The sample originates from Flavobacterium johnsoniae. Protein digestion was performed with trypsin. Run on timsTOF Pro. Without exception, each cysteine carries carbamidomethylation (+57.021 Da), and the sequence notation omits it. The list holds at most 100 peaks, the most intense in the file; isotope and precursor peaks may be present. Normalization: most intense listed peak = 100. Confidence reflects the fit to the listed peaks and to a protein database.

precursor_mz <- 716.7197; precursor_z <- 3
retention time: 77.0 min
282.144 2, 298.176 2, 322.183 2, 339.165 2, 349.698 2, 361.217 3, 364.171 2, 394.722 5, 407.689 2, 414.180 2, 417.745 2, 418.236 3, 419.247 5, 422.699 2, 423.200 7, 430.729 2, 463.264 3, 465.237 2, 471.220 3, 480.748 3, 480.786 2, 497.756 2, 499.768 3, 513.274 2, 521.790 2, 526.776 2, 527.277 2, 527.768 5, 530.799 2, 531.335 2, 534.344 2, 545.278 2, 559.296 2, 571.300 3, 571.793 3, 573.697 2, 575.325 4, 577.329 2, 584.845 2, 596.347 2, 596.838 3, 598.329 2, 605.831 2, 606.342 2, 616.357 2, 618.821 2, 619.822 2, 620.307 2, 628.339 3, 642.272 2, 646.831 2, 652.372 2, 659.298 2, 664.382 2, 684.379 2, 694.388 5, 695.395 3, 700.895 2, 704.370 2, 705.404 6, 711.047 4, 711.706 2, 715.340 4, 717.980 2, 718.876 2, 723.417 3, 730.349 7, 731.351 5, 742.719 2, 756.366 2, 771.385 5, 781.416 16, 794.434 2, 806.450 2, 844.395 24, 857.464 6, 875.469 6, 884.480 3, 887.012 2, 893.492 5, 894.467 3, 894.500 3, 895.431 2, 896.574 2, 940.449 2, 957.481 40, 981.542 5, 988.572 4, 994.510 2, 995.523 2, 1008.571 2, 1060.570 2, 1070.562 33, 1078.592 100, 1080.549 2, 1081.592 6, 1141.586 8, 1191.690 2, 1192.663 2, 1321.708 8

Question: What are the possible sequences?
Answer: SVKDNWNILPSLSYIGVSR
Confidence: 99%

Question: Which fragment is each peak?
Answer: 361.217 y3, 418.236 y4, 531.335 y5, 694.388 y6, 781.416 y7, 981.542 y9, 1078.592 y10, 1191.690 y11, 596.347 y11²⁺, 730.349 b6, 844.395 b7, 422.699 b7²⁺, 957.481 b8, 1070.562 b9, 684.379 b12²⁺, 894.467 b16²⁺, 1060.570 y10-H2O, 530.799 y10-H2O²⁺, 700.895 y13-H2O²⁺, 794.434 y14-NH3²⁺, 298.176 b3-NH3, 414.180 b7-NH3²⁺, 940.449 b8-NH3, 526.776 b9-H2O²⁺, 618.821 b11-H2O²⁺, 718.876 b13-H2O²⁺, 711.047 p-NH3³⁺, 527.277 b9-H2O²⁺ isotope, 695.395 y6 isotope, 731.351 b6 isotope

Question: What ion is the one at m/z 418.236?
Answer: The ion at m/z 418.236 is y4, corresponding to the last 4 residues (GVSR), charge 1+.

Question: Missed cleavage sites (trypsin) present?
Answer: 1, namely after K3.

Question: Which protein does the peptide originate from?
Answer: Thrombospondin type 3 repeat-containing protein (SAMN05444388_109118, A0A1M5S404), residues 59 to 77; the same sequence is also encoded elsewhere (other genes: 1).